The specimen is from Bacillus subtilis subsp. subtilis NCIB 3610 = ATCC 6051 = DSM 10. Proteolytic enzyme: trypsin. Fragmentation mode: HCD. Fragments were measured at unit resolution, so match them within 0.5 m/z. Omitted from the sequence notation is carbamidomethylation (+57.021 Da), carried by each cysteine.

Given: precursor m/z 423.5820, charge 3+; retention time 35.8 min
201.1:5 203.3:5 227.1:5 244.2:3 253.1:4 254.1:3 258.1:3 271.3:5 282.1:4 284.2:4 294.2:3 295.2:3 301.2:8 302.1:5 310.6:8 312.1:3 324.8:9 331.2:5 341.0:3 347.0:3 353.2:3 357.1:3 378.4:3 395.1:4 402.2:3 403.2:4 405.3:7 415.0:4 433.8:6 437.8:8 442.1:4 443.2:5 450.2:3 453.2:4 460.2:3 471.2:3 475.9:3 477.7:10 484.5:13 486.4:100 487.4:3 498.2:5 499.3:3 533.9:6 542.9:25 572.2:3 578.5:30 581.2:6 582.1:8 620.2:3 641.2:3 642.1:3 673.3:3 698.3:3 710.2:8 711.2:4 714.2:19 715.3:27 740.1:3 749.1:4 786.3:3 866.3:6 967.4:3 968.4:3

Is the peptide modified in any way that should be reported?
Modifications to report: none.

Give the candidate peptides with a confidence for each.
1. IAIPALTEERR - 0.99

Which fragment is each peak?
331.2 → y2+
460.2 → y3+
402.2 → y6++
437.8 → y7++
486.4 → y8++
324.8 → y8+++
542.9 → y9++
578.5 → y10++
395.1 → b4+
477.7 → y8-NH3++ or y8-H2O++

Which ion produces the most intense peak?
The signal at m/z 486.4 is annotated y8++: the last 8 residues (PALTEERR), charge 2+.